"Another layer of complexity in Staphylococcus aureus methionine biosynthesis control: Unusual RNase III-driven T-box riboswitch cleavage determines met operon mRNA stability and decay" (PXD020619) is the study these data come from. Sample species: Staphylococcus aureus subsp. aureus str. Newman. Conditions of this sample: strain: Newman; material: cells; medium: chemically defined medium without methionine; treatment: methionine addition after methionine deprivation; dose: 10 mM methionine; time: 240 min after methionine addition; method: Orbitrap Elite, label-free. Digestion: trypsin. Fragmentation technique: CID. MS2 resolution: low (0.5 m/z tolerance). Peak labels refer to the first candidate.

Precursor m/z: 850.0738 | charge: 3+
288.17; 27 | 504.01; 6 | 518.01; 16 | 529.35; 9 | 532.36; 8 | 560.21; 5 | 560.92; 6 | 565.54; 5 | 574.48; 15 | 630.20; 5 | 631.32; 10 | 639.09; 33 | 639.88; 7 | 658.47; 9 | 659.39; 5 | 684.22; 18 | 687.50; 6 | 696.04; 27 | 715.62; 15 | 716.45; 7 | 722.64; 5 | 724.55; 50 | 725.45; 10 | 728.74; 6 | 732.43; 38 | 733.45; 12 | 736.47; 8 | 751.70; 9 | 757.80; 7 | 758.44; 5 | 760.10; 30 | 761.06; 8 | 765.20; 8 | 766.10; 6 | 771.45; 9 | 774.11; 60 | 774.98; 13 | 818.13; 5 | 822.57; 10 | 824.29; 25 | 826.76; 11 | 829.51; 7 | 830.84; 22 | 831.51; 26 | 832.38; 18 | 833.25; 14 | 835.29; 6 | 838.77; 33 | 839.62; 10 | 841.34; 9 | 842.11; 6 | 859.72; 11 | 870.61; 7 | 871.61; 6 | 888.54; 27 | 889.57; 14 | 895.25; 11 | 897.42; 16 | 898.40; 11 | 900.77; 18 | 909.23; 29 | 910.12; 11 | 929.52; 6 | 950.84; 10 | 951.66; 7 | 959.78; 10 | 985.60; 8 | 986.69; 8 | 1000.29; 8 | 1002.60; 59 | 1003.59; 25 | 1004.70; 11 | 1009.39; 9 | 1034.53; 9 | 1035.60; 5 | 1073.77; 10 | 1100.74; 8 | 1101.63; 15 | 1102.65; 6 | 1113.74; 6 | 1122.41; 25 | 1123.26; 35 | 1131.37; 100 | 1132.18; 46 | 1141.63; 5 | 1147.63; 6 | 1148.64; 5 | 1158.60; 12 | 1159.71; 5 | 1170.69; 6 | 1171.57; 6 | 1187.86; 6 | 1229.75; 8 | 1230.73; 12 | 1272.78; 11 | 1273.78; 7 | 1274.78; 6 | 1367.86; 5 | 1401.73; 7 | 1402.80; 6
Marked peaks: y2 +IR (288.17), y4 +ED (532.36), y5 +V (631.32), y6 +T (732.43), y7 +V (831.51), y8 +G (888.54), y9 +N (1002.60), y10 +V (1101.63), y11 +G (1158.60), y12 +N (1272.78), y13 +E (1401.73), y15²⁺ +HL (826.76), b7 (897.42), b8 +H (1034.53), b8²⁺ (518.01), b9 +L (1147.63), b9²⁺ (574.48), b10²⁺ +E (639.09), b11²⁺ +N (696.04), b12²⁺ +G (724.55), b13²⁺ +V (774.11), b14²⁺ +N (830.84), b15²⁺ +G (859.72), b16²⁺ +V (909.23), b17²⁺ +T (959.78), b19²⁺ +VE (1073.77), b20²⁺ +D (1131.37), y6 isotope (733.45), y7 isotope (832.38), y8 isotope (889.57), b7 isotope (898.40), y9 isotope (1003.59), b8 isotope (1035.60), y10 isotope (1102.65), b9 isotope (1148.64), y11 isotope (1159.71), y12 isotope (1273.78), y13 isotope (1402.80)
Putative peptide: SYDRPYDHLENGVNGVTVEDIR
Est. probability: 99%
Competing matches: none
Modified residues: none | Formula: C109H166N32O39 | Bonds covered: 14 of 21 | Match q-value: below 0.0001 | Source protein: D-alanine aminotransferase (dat, P63511) | Residues: 118-139 | Neutral mass: 2547.200 Da | Order not shown by the fragments: S1-D7, I21-R22